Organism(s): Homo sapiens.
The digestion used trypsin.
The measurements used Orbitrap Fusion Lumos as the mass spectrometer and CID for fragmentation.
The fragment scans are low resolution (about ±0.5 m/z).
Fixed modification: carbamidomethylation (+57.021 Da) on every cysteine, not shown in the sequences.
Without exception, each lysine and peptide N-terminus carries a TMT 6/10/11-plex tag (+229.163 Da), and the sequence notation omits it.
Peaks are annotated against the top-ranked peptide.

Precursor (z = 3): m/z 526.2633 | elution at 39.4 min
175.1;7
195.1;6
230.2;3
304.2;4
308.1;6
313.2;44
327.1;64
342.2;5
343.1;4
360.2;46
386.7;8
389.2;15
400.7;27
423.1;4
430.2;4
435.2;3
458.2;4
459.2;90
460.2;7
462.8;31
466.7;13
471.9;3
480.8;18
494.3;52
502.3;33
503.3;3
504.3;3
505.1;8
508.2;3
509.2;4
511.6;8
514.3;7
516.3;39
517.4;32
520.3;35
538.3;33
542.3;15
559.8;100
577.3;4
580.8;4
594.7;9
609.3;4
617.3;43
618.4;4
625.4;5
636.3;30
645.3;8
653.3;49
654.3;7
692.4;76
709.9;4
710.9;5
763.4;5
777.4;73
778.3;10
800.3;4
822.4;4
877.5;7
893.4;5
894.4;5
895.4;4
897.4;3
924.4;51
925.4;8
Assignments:
- y1 +R, 175.1
- y3 +TI, 389.2
- y3^2+, 195.1
- y4 +I, 502.3
- y6 +CD, 777.4
- y7 +F, 924.4
- y7^2+, 462.8
- y9^2+ +GH, 559.8
- b2 +ND, 459.2
- b3 +G, 516.3
- b4 +H, 653.3
- b4^2+, 327.1
- b5 +F, 800.3
- b5^2+, 400.7
- b6^2+ +C, 480.8
- b7^2+ +D, 538.3
- b8^2+ +I, 594.7
- b9^2+ +T, 645.3
- y5 or y10^2+, 617.3
- b9-18^2+ or b4-17, 636.3
- parent-18^3+, 520.3
- b2 M+1, 460.2
- y4 M+1, 503.3
- b4 M+1, 654.3
- y6 M+1, 778.3
- y7 M+1, 925.4
What it could be:
1. NDGHFCDITIR: 99%
PTMs: only the fixed ones; Theoretical neutral mass: 1575.7667 Da; Cleavages seen: 9 of 10; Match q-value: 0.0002; Order not fixed by the main ion series: N1-D2